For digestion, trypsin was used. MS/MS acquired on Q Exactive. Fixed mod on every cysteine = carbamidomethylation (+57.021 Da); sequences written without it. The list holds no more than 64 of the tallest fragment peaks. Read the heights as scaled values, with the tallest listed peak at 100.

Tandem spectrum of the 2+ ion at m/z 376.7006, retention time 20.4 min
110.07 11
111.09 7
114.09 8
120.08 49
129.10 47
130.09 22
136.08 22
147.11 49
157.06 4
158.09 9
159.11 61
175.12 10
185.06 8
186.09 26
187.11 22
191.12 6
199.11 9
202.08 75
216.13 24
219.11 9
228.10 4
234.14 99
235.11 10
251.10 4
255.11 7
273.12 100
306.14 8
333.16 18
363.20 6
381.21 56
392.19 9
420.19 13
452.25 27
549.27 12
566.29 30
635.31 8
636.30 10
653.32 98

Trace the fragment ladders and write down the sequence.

Precursor neutral mass is 751.387 Da (m/z 376.7006, charge state 2+).

y series, C-terminal residue first, counted from water plus a proton (19.018):
y1 147.11: +128.09 = K
y2 234.14: +87.03 = S
y3 381.21: +147.07 = F
y4 452.25: +71.04 = A
y5 566.29: +114.04 = N
y6 653.32: +87.03 = S
What is left from the last y ion to MH+: 99.07 = V

The assignment is VSNAFSK, and calculation gives its mass as 751.386 Da.

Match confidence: 0.99
Ion assignments: imm. F at 120.08, y1-H2O at 129.10, y1-NH3 at 130.09, y1 at 147.11, internal-NA-CO at 158.09, a2 at 159.11, internal-NA at 186.09, b2 at 187.11, internal-AF-CO at 191.12, internal-SN at 202.08, y2-H2O at 216.13, internal-AF at 219.11, y2 at 234.14, internal-FS at 235.11, internal-SNA-H2O at 255.11, internal-SNA at 273.12, internal-AFS at 306.14, internal-NAF at 333.16, y3-H2O at 363.20, y3 at 381.21, internal-SNAF at 420.19, y4 at 452.25, y5-NH3 at 549.27, y5 at 566.29, y6-H2O at 635.31, y6-NH3 at 636.30, y6 at 653.32